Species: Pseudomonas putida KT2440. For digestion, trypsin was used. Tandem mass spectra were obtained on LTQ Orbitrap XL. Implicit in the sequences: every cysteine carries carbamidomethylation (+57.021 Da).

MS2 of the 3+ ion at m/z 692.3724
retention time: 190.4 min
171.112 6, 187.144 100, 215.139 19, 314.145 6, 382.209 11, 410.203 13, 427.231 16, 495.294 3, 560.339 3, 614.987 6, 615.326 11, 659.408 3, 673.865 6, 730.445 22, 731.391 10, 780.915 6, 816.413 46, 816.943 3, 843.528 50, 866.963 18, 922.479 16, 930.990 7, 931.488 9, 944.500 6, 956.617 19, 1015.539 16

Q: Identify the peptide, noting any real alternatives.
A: TLQTAVDAFLAKPNDETLK (probable)

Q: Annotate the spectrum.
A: y7 816.413, y8 944.500, y9 1015.539, y12++ 673.865, y13++ 731.391, y14++ 780.915, y16++ 866.963, y17++ 930.990, b2 215.139, y17-NH3++ 922.479, a2 187.144, AV internal 171.112, y17++ 13C 931.488

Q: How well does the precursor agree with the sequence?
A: The calculated m/z comes out at 692.3722, for an error of +0.4 ppm.

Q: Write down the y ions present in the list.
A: y7, y8, y9, y12, y13, y14, y16 and y17.

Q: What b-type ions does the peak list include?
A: b2.